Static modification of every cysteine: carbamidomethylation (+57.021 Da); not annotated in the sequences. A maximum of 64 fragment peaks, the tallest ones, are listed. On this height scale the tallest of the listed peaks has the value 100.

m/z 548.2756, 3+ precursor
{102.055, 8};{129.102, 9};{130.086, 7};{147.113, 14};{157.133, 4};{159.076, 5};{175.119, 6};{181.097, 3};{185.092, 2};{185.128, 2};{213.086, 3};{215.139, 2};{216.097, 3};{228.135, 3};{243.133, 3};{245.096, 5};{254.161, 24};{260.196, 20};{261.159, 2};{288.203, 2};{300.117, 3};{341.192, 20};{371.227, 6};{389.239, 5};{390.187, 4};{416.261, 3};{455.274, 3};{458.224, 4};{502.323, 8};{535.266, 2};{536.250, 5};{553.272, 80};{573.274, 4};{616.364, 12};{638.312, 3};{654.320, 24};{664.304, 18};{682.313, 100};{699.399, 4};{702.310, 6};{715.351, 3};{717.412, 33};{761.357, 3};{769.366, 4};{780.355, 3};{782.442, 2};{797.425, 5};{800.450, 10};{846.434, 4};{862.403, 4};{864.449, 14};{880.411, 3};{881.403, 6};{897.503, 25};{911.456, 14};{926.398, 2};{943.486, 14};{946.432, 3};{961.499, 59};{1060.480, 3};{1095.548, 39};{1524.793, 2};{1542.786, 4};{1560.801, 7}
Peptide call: RPSPDEPM[+15.9949]TNLELK
Reliability: 0.99
Modifications: oxidation on M8; Chemical formula: C69H115N19O25S; Calculated monoisotopic mass: 1641.8032 Da; Bond coverage: 11 of 13; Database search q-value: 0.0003; Neutral mass: 1641.805 Da; Residues the ladder does not order: R1-P2, P4-D5
Annotated peaks: 147.113 [y1] | 260.196 [y2] | 389.239 [y3] | 502.323 [y4] | 616.364 [y5] | 717.412 [y6] | 864.449 [y7] | 961.499 [y8] | 254.161 [b2] | 341.192 [b3] | 553.272 [b5] | 682.313 [b6] | 390.187 [b7^2+] | 926.398 [b8] | 129.102 [y1-18] | 130.086 [y1-17] | 371.227 [y3-18] | 699.399 [y6-18] | 800.450 [y7-64] | 846.434 [y7-18] | 897.503 [y8-64] | 943.486 [y8-18] | 535.266 [b5-18] | 536.250 [b5-17] | 664.304 [b6-18] | 761.357 [b7-18] | 862.403 [b8-64] | 654.320 [a6] | 185.092 [internal PS] | 213.086 [internal PD] | 215.139 [internal LE-28] | 216.097 [internal TN] | 228.135 [internal NL] | 243.133 [internal LE] | 245.096 [internal PM[+15.9949]] | 300.117 [internal SPD] | 458.224 [internal TNLE] | 702.310 [internal PM[+15.9949]TNLE] | 102.055 [imm(E)]

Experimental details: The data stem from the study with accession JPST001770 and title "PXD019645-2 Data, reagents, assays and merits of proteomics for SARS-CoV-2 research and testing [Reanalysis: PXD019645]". Digestion protease: trypsin. The instrument used was Orbitrap Fusion Lumos.